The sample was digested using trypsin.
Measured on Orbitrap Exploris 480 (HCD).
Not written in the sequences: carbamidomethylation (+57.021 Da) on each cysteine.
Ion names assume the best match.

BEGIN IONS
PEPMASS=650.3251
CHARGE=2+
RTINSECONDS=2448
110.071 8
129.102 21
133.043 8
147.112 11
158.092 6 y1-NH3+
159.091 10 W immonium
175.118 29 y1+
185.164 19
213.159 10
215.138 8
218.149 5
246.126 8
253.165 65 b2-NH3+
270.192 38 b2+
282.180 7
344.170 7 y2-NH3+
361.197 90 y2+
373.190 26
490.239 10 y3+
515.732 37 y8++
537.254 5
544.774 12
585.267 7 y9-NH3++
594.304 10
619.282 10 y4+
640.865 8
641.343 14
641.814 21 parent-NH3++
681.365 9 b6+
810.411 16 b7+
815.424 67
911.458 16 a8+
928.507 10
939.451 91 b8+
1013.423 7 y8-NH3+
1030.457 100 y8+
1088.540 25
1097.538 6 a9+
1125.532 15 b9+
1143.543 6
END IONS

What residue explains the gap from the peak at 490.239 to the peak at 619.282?
The residue matching the gap of 129.043 is glutamate (E), residue mass 129.043.

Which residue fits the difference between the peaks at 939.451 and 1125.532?
The interval measures 186.081 and matches tryptophan (W), residue mass 186.079.

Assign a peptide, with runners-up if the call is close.
LRPGQEEEWR (99%)
Likely co-fragmented peptide: IVCIPQDKEAK (2+), giving y1+ 147.112, b2+ 213.159, y2+ 218.149, b3+ 373.190, y7+ 815.424, y8+ 928.507, y9+ 1088.540